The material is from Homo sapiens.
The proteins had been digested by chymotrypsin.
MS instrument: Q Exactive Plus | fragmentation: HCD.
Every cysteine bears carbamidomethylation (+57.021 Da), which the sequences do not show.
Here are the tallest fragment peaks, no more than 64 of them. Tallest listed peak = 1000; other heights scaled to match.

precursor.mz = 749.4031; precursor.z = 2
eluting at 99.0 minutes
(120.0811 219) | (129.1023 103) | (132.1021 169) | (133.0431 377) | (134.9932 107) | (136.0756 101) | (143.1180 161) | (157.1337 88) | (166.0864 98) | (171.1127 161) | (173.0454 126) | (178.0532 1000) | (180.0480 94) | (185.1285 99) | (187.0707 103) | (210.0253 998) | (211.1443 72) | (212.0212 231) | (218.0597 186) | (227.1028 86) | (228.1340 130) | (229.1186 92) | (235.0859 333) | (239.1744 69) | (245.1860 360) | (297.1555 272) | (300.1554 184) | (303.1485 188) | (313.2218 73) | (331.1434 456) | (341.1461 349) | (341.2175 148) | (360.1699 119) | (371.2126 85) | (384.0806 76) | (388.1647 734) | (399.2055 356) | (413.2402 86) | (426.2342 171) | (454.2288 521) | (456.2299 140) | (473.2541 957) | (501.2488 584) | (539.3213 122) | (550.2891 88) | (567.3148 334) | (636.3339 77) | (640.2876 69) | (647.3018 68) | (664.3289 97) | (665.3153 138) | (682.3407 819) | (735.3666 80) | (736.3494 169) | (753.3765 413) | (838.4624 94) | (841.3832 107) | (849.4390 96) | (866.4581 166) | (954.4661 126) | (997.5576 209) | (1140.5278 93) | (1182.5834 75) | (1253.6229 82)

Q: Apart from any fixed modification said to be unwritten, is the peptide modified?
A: No, there is none to report.

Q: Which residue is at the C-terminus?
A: Leucine or isoleucine [L/I].

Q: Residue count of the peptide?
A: Number of residues: 14.

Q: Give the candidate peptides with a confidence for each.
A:
1) GLCGIPENLIDALL [99%]

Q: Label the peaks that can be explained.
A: 132.10 = y1; 133.04 = imm(C(cam)); 143.12 = a2; 171.11 = b2; 245.19 = y2; 300.16 = int(IDA); 303.15 = a3; 331.14 = b3; 341.15 = int(PEN); 341.22 = int(NLI); 360.17 = a4; 388.16 = b4; 413.24 = y4-H2O; 454.23 = int(IPEN); 473.25 = a5; 501.25 = b5; 567.31 = int(PENLI); 682.34 = int(PENLID); 841.38 = b8; 954.47 = b9; 997.56 = y9; 1182.58 = b11; 1253.62 = b12